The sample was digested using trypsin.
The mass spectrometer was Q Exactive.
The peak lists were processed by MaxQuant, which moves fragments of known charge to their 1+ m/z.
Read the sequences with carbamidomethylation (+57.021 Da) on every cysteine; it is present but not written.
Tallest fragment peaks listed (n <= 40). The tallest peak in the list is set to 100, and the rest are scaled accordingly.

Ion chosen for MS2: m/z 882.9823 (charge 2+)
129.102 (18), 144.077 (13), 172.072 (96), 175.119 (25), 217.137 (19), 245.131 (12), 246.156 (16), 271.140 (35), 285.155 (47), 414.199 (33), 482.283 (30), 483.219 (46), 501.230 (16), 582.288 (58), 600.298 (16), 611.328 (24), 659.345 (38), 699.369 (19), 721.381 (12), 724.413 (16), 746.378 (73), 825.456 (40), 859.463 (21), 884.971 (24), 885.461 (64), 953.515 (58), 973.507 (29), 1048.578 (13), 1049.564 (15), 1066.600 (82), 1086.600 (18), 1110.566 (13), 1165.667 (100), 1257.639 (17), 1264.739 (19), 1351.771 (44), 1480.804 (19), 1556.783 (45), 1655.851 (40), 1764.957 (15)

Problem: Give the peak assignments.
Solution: 175.12 (y1 +R), 482.28 (y4 +GHL), 611.33 (y5 +E), 724.41 (y6 +L), 825.46 (y7 +T), 953.52 (y8 +Q), 1066.60 (y9 +L), 1165.67 (y10 +V), 1264.74 (y11 +V), 1351.77 (y12 +S), 1480.80 (y13 +E), 172.07 (b1 +(+43.01)-Q), 285.16 (b2 +I), 414.20 (b3 +E), 501.23 (b4 +S), 600.30 (b5 +V), 699.37 (b6 +V), 1049.56 (y9-NH3), 483.22 (b4-H2O), 582.29 (b5-H2O), 144.08 (a1), 1764.96 (precursor)

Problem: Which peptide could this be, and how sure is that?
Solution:
  (+43.01)-QIESVVLQTLEGHLR (very likely)

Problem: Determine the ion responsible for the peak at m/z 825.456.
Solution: The ion y7 gives the peak at m/z 825.456; it corresponds to the last 7 residues (TLEGHLR), charge 1+.

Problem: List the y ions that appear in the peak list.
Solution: y1, y4, y5, y6, y7, y8, y9, y10, y11, y12 and y13.